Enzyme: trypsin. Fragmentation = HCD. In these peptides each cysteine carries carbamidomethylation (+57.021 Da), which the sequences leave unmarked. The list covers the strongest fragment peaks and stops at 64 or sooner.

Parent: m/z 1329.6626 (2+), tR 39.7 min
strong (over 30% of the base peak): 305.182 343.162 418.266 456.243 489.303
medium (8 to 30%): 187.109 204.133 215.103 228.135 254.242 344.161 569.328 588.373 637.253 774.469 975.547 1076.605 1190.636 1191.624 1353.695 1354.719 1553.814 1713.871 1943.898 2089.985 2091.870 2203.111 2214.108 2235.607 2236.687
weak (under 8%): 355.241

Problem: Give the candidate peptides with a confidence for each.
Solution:
#1 DVQLIFDNCSLYNTSNSVVAITGK | 99%

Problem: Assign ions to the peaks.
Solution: 204.133: y2+, 305.182: y3+, 418.266: y4+, 489.303: y5+, 588.373: y6+, 774.469: y8+, 975.547: y10+, 1076.605: y11+, 1190.636: y12+, 1353.695: y13+, 1553.814: y15+, 1713.871: y16+, 2089.985: y19+, 215.103: b2+, 343.162: b3+, 456.243: b4+, 569.328: b5+, 187.109: a2+, 228.135: int(VQ)

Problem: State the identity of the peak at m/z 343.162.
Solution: For m/z 343.162, the assignment is b3+: the first 3 residues (DVQ), charge 1+.

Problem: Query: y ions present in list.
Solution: y2, y3, y4, y5, y6, y8, y10, y11, y12, y13, y15, y16 and y19.